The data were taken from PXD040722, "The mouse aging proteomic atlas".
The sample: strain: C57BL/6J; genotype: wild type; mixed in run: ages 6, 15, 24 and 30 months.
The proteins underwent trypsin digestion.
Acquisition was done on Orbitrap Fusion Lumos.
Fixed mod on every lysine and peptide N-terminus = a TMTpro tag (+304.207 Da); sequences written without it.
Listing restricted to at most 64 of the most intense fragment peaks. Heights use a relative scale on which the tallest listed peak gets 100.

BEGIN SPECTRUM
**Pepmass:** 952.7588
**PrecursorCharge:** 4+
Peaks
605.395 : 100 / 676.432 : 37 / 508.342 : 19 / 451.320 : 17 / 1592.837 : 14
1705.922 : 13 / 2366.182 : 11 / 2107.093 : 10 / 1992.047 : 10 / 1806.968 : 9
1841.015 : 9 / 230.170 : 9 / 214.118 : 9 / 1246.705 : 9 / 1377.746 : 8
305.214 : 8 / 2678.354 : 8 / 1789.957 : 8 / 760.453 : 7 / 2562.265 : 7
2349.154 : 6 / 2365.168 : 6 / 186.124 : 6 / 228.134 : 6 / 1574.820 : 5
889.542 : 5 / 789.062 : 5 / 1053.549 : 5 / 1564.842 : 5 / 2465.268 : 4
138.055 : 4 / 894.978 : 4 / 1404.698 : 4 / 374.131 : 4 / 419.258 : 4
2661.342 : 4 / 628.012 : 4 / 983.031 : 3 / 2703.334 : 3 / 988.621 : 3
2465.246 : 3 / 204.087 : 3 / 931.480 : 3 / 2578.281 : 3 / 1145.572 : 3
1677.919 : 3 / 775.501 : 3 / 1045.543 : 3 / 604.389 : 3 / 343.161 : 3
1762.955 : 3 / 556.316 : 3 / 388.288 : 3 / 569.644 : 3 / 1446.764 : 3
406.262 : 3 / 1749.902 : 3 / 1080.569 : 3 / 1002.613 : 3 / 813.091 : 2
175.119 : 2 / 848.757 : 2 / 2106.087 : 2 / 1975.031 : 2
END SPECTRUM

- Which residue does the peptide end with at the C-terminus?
  The residue is lysine (K).

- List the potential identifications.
  - NHKEEMSQLTGQNSGDVNVEINVAPGK | 99%

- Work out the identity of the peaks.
  186.124	internal VN-CO
214.118	internal VN
228.134	internal IN
305.214	whole tag
343.161	internal NVE
374.131	internal NSGD
419.258	b_1
451.320	y_1
508.342	y_2
556.316	b_2
605.395	y_3
676.432	y_4
775.501	y_5
789.062	b_16 3+
889.542	y_6
894.978	b_10-H2O 2+
988.621	b_3
1053.549	b_13 2+
1246.705	b_5
1377.746	b_6
1446.764	b_7-H2O
1564.842	a_8
1574.820	b_8-H2O
1592.837	b_8
1677.919	a_9
1705.922	b_9
1806.968	b_10
1975.031	b_12-NH3
1992.047	b_12
2106.087	b_13
2365.168	b_16
2366.182	b_16 isotope
2578.281	b_18

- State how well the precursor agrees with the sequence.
  Error +0.5 ppm vs. calculated m/z 952.7583.

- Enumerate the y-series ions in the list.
  y1, y2, y3, y4, y5 and y6.

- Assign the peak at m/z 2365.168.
  Ion b_16 is the peak at m/z 2365.168: the first 16 residues (NHKEEMSQLTGQNSGD), charge 1+.

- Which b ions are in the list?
  b1, b2, b3, b5, b6, b8, b9, b10, b12, b13, b16 and b18.